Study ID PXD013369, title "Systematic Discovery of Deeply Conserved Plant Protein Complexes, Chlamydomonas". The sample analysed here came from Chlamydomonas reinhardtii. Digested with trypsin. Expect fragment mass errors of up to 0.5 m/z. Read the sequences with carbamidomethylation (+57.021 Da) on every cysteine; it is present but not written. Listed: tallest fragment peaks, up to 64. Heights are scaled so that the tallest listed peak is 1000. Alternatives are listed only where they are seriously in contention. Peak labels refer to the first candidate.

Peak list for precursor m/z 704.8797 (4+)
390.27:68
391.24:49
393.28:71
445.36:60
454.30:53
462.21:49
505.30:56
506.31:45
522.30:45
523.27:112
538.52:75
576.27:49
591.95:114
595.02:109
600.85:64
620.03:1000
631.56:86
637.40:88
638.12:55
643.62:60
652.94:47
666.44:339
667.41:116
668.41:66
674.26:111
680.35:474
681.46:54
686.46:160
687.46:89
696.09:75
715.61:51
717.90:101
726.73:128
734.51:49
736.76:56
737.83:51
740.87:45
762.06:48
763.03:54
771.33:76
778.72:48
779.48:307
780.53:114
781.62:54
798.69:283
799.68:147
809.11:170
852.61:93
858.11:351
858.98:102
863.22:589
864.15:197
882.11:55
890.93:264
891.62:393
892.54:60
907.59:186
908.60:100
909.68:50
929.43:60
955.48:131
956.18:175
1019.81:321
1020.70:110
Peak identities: 393.28 (y3 +FVK), 666.44 (y5 +CL), 779.48 (y6 +I), 907.59 (y7 +Q), 734.51 (b13(2+)), 763.03 (b14(2+) +G), 798.69 (b15(2+) +A), 863.22 (b16(2+) +E), 891.62 (b17(2+) +G), 595.02 (b17(3+)), 955.48 (b18(2+) +Q), 1019.81 (b19(2+) +Q), 680.35 (b19(3+)), 809.11 (b22(3+) +ICL), 858.11 (b23(3+) +F), 667.41 (y5 iso1), 780.53 (y6 iso1), 908.60 (y7 iso1)
Peptide matches: {"DKPVPLPLPHPLYGAEGQQICLFVK": 0.99}
Calculated monoisotopic mass: 2815.5095 Da
Intensity explained: 47%
Bond coverage: 10 of 24
Species: Chlamydomonas reinhardtii
Measured neutral mass: 2815.490 Da
Order not shown by the fragments: D1-Y13, C21-L22, V24-K25